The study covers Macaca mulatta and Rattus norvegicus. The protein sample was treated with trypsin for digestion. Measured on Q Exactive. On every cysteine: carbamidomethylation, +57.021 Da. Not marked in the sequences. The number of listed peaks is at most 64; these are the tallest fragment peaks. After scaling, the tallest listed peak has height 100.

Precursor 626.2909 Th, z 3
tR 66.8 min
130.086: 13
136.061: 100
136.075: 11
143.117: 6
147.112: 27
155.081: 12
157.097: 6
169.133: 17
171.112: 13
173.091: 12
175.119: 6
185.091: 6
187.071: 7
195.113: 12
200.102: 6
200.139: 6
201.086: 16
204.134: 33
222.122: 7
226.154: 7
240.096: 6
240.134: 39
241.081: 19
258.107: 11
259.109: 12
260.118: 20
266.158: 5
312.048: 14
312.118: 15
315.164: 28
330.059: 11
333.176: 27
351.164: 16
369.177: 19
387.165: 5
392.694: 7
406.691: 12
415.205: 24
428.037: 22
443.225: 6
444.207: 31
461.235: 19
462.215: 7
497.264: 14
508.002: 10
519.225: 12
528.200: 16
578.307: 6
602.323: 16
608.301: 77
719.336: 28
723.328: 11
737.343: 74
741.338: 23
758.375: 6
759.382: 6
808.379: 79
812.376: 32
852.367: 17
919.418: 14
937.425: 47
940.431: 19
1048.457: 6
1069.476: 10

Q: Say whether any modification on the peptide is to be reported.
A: The answer is yes: cyclisation to pyroglutamate on the N-terminus.

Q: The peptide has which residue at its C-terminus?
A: Lysine (K)

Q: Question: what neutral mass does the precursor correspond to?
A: 1875.851 Da. Working: subtract the proton mass 1.00728 from the m/z, then multiply by 3.

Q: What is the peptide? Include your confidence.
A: [-17.0265]-QKEKEDAQEAEFQEGK 0.99

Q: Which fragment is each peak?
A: 808.379 [y_7]; 608.301 [y_5]; 737.343 [y_6]; 937.425 [y_8]; 240.134 [b_2]; 204.134 [y_2]; 812.376 [b_7]; 444.207 [y_4-NH3]; 315.164 [y_3-H2O]; 719.336 [y_6-H2O]; 333.176 [y_3]; 147.112 [y_1]; 741.338 [b_6]; 369.177 [b_3]; 940.431 [b_8]; 461.235 [y_4]; 201.086 [int. EA]; 351.164 [b_3-H2O]; 497.264 [b_4]; 919.418 [y_8-H2O]; 130.086 [y_1-NH3]; 173.091 [int. EA-CO]; 406.691 [b_7++]; 723.328 [b_6-H2O]; 258.107 [int. QE]; 1069.476 [b_9]; 187.071 [int. DA]; 222.122 [b_2-H2O]; 200.102 [int. AQ]; 1048.457 [y_9-NH3]; 443.225 [y_4-H2O]; 185.091 [b_3++]; 240.096 [int. QE-H2O]

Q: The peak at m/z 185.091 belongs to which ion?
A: Ion: b_3++. m/z: 185.091. Corresponds to the first 3 residues (QKE), charge 2+.